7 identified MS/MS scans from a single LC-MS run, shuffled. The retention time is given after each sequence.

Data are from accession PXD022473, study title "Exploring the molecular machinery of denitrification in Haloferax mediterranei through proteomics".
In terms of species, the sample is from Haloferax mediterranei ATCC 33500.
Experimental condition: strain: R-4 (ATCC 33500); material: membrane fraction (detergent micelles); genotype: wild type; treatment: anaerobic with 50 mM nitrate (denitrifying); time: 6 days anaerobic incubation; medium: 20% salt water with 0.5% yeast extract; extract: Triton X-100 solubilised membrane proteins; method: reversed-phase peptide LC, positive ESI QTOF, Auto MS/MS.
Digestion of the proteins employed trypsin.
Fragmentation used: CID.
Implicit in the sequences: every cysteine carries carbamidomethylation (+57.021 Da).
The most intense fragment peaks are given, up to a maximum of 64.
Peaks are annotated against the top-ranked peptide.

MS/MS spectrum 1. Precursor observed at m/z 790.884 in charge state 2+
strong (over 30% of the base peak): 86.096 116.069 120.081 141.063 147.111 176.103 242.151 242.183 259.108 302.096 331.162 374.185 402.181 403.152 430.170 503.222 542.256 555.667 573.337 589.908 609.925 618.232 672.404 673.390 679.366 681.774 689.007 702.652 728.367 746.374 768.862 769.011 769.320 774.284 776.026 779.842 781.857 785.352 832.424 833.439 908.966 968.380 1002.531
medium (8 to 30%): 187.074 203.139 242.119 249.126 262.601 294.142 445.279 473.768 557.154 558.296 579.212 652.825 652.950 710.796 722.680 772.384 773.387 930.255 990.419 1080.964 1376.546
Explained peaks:
y1 147.111
y4 445.279
y5 573.337
y6 672.404
y7 832.424
y9 1002.531
y13^2 652.825
b6 579.212
y2-18 242.183
b2-18 259.108
b5-18 430.170
b7-18 618.232
b10-18 990.419
a2 249.126
immonium L/I 86.096
immonium F 120.081
Candidates: {"EFGGGMGLCVQANLK": "99%"}
RT (min): 68.2

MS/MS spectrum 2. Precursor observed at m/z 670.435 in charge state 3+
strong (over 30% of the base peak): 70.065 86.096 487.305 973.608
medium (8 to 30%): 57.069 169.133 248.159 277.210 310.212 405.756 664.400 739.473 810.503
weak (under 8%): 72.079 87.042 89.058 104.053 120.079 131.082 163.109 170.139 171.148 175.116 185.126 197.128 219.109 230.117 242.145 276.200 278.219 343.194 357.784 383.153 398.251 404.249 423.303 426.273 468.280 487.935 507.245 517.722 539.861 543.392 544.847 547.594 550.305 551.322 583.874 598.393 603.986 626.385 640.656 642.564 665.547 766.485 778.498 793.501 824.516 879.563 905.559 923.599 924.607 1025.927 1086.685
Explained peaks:
y2 248.159
y4 404.249
y5 551.322
y6 664.400
y9 973.608
y9^2 487.305
y10 1086.685
b2 185.126
b4 343.194
b7 626.385
b8 739.473
b9 810.503
b10 923.599
a7 598.393
PV-28 internal 169.133
PV internal 197.128
LPV internal 310.212
immonium P 70.065
immonium V 72.079
immonium L/I 86.096
immonium F 120.079
PV-28 internal M+1 170.139
b10 M+1 924.607
Candidates: {"LAGTVALLALLPVIIFGVTK": "99%"}
RT (min): 144.7

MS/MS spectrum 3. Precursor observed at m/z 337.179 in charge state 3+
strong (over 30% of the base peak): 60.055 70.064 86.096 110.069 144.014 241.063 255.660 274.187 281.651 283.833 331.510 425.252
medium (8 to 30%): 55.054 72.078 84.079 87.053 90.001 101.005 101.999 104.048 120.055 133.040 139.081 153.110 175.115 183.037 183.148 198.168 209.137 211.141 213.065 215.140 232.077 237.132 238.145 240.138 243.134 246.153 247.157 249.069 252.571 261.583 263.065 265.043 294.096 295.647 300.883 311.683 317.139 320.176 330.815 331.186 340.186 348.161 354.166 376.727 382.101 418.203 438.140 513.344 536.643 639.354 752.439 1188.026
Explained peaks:
y2 274.187
y4^2 255.660
y5 639.354
y5^2 320.176
y6 752.439
y6^2 376.727
y7^2 425.252
y7^3 283.833
b7^2 418.203
a1 133.040
prec-17^3 331.510
PLE internal 340.186
immonium P 70.064
immonium V 72.078
immonium L/I 86.096
immonium H 110.069
Candidates: {"CPLEVHVR": "99%"}
RT (min): 32.1

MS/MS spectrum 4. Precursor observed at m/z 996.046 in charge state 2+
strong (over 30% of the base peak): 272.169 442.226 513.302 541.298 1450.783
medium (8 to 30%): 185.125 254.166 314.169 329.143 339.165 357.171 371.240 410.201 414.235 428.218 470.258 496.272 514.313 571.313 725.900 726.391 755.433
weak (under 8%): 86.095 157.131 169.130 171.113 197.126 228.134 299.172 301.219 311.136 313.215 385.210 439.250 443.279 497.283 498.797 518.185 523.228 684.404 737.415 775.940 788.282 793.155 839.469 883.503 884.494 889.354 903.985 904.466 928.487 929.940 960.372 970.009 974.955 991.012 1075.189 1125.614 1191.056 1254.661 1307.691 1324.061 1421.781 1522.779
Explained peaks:
y2 272.169
y3 371.240
y5 571.313
y6 684.404
y7 755.433
y8 883.503
y9^2 498.797
y10 1125.614
y11 1254.661
y13 1450.783
y13^2 725.900
y16^2 839.469
y17^2 903.985
b2 185.125
b3 314.169
b4 385.210
b5 442.226
b6 541.298
b8 737.415
b13 1307.691
a2 157.131
a5 414.235
a6 513.302
AV internal 171.113
VP internal 197.126
AGV internal 228.134
immonium L/I 86.095
Candidates: {"ALEAGVPVEEIQAIEAVPR": "99%"}
RT (min): 89.2

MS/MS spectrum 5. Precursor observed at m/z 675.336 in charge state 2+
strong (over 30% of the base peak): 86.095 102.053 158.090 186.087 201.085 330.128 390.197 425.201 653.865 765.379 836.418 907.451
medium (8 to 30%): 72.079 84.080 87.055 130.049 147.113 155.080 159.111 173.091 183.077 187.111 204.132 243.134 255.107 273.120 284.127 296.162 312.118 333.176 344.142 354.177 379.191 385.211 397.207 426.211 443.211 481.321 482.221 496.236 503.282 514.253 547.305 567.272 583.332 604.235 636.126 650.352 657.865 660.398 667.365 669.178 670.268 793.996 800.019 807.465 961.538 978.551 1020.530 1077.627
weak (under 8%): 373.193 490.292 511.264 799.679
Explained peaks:
y1 147.113
y2 204.132
y3 333.176
y4 390.197
y5 503.282
y6 650.352
y7 765.379
y8 836.418
y9 907.451
y10 1020.530
b2 201.085
b3 330.128
b4 443.211
b5 514.253
y2-17 187.111
b2-18 183.077
b3-18 312.118
b4-18 425.201
b5-18 496.236
b6-18 567.272
a1 102.053
a2 173.091
EL internal 243.134
immonium K-17 84.080
immonium L/I 86.095
Candidates: {"EAELAADFLGEGK": "99%"}
RT (min): 68.4

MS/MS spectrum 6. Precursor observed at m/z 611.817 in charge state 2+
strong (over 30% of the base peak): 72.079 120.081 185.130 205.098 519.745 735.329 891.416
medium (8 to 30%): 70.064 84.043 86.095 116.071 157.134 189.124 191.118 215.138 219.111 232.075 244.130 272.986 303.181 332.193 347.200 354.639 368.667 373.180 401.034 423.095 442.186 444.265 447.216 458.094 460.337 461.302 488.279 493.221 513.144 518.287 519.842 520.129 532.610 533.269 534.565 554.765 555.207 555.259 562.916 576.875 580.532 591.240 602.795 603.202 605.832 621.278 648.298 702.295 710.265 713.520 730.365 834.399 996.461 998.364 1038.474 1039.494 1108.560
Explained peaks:
y3 303.181
y5 533.269
y6 648.298
y7 735.329
y8 834.399
y9 891.416
y10 1038.474
y10^2 519.745
y11^2 555.259
b2 185.130
b3 332.193
b5 488.279
a2 157.134
prec-18^2 602.795
AF-28 internal 191.118
FG internal 205.098
AF internal 219.111
GVS internal 244.130
immonium V 72.079
immonium E-18 84.043
immonium L/I 86.095
immonium F 120.081
Candidates: {"LAFGVSDTEAGR": "90%"}
RT (min): 47.6

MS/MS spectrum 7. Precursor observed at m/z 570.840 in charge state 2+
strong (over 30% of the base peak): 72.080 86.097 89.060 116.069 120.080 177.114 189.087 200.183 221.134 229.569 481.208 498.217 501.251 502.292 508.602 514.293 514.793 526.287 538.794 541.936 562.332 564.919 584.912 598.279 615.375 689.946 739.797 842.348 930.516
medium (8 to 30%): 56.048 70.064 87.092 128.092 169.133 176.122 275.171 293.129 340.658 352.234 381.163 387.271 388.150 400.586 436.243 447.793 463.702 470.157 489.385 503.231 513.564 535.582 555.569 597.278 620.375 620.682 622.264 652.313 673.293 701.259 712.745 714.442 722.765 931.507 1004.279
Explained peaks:
y3 387.271
y4 502.292
y5 615.375
y6 714.442
y8 930.516
y9^2 514.293
b5 526.287
immonium P 70.064
immonium V 72.080
immonium L/I 86.097
y9^2 M+1 514.793
Candidates: {"LPSEVLDLVR": "99%"}
RT (min): 68.5